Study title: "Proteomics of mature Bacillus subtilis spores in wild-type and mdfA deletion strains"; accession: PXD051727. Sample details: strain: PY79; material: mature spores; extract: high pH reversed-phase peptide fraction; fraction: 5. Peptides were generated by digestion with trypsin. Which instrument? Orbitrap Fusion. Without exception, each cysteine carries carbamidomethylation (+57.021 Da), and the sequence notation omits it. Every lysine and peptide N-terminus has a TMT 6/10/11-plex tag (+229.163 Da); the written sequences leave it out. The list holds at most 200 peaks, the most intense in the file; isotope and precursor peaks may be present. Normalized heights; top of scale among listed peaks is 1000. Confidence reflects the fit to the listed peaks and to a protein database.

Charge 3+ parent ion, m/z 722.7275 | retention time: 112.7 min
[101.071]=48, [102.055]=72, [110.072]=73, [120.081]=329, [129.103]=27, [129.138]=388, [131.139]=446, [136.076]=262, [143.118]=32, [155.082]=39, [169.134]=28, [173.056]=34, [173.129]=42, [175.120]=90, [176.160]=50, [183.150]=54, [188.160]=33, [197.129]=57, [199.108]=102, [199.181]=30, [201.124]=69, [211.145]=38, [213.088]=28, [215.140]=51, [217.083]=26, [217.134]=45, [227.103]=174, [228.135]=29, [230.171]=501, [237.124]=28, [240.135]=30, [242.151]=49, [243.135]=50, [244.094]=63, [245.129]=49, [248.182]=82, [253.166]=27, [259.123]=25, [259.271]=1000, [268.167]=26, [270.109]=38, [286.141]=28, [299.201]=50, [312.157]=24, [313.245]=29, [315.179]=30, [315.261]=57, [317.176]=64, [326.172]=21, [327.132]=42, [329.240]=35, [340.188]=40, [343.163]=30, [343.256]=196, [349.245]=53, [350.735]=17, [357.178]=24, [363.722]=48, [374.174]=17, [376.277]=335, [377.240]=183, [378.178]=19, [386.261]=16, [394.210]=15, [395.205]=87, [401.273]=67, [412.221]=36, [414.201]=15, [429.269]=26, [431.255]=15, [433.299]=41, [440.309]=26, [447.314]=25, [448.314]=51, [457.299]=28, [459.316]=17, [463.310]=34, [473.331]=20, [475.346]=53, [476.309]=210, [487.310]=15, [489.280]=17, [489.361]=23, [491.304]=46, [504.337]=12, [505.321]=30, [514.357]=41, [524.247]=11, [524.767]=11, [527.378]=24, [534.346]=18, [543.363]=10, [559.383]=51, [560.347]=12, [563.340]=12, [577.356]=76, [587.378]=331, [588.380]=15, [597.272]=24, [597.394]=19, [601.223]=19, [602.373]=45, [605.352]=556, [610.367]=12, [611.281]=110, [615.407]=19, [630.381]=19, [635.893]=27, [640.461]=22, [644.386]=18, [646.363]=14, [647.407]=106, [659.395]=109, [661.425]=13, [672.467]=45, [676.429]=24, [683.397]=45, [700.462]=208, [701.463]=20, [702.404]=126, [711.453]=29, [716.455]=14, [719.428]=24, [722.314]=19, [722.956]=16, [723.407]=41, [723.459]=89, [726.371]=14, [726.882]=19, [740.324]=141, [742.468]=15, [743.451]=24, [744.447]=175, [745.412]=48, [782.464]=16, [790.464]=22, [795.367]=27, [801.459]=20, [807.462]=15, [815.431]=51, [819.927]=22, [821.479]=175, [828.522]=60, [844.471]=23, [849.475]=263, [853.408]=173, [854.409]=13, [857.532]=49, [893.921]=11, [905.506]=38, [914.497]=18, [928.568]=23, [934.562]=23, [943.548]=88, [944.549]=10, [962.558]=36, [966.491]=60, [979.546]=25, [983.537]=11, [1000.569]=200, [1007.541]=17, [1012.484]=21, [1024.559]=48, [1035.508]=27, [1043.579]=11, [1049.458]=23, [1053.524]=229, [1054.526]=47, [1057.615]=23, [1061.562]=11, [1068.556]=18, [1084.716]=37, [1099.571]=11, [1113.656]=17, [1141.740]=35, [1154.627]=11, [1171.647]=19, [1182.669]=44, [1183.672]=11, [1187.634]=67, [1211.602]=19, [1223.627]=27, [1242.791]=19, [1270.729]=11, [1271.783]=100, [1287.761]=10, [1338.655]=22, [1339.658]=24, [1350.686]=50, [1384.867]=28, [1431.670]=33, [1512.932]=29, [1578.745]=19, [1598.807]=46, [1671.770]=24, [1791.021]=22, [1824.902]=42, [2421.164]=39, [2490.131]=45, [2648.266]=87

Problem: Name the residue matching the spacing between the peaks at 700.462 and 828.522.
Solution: The gap comes to 128.060. The residue that fits is glutamine (Q), residue mass 128.059.

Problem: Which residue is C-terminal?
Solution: Residue: arginine (R).

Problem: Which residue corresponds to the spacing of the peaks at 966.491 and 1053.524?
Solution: With a residue mass of 87.032, serine (S) matches the gap of 87.033.

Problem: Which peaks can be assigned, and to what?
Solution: 175.120 y1+ +R | 395.205 y3+ +GY | 524.247 y4+ +E | 611.281 y5+ +S | 740.324 y6+ +E | 853.408 y7+ +L | 966.491 y8+ +L | 1053.524 y9+ +S | 1223.627 y11+ +GI | 1338.655 y12+ +D | 343.256 b1+ +L | 440.309 b2+ +P | 587.378 b3+ +F | 700.462 b4+ +L | 828.522 b5+ +Q | 943.548 b6+ +D | 1000.569 b7+ +G | 1113.656 b8+ +I | 378.178 y3-NH3+ | 1035.508 y9-H2O+ | 983.537 b7-NH3+ | 1182.669 b9-H2O+ | 315.261 a1+ | 559.383 a3+ | 672.467 a4+ | 286.141 int DGI | 357.178 int LQD | 414.201 int LQDG | 101.071 immonium Q | 102.055 immonium E | 120.081 immonium F | 136.076 immonium Y | 230.171 whole tag | 129.138 reporter | 131.139 reporter | 588.380 b3+ 13C | 701.463 b4+ 13C | 854.409 y7+ 13C | 944.549 b6+ 13C | 1054.526 y9+ 13C | 1183.672 b9-H2O+ 13C | 1339.658 y12+ 13C

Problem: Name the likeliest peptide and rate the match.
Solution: LPFLQDGISLLESEGYR (high, 99%)